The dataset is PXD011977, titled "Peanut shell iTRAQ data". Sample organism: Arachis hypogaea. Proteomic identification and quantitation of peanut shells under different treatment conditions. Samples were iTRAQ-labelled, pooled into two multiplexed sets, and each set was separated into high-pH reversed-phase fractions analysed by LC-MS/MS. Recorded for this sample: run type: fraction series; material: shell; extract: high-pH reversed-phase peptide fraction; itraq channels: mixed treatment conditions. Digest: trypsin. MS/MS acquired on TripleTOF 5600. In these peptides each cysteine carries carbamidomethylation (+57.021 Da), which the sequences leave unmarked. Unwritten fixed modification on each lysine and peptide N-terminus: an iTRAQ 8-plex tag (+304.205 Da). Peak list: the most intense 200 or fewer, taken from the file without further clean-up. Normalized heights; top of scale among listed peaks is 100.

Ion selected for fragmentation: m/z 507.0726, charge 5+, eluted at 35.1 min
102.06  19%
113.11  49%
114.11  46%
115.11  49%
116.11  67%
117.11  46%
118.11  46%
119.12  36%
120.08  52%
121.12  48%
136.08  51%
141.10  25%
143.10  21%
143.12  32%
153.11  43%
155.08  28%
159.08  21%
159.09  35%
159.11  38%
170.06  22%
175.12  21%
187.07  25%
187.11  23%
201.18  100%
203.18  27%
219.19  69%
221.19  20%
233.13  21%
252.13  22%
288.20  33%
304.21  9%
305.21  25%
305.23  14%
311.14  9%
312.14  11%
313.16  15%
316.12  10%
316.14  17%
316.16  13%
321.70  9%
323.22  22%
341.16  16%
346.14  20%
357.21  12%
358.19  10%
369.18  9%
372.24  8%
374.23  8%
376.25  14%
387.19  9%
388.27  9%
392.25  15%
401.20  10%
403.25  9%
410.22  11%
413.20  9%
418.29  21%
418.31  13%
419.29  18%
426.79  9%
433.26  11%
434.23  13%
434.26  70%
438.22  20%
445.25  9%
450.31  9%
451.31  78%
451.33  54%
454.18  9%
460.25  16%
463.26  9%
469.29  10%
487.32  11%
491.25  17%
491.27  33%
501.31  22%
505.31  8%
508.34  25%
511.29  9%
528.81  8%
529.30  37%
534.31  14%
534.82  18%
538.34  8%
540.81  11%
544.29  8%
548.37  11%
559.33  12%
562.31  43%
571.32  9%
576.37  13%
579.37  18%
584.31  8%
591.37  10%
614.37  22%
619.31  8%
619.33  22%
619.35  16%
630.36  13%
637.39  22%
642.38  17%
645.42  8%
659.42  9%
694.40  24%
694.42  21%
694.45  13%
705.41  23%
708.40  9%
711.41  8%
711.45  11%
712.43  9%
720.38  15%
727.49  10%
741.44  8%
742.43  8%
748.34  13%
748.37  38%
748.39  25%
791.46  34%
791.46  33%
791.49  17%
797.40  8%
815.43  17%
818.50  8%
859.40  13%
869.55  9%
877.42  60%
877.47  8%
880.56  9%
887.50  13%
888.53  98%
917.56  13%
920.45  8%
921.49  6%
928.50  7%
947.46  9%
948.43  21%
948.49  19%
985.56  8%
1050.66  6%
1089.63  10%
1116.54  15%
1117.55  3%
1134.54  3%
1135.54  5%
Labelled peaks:
y1	451.31
y2	637.39
y3	694.42
y4	791.46
y5	888.53
y7^2+	528.81
b1	434.26
b2	491.27
b3	562.31
b4	619.33
b5	748.37
b6	877.42
b7	948.43
b9	1134.54
y15-NH3^2+	948.49
b3-H2O	544.29
b6-H2O	859.40
b9-H2O	1116.54
a2	463.26
a3	534.31
a5	720.38
a7	920.45
internal-PPG	252.13
internal-AVSV	357.21
imm E	102.06
imm W	159.09
cleaved tag	305.21
tag reporter	113.11
tag reporter	114.11
tag reporter	115.11
tag reporter	116.11
tag reporter	117.11
tag reporter	118.11
tag reporter	119.12
tag reporter	121.12
b9-H2O iso1	1117.55
Rank 1: EGAGEEAVSVELPAPPGWK
Confidence: 99%
Mods: only the fixed ones; Bond coverage: 14 of 18; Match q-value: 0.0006; Residues the ladder does not order: V8-S9, V10-L12, P13-A14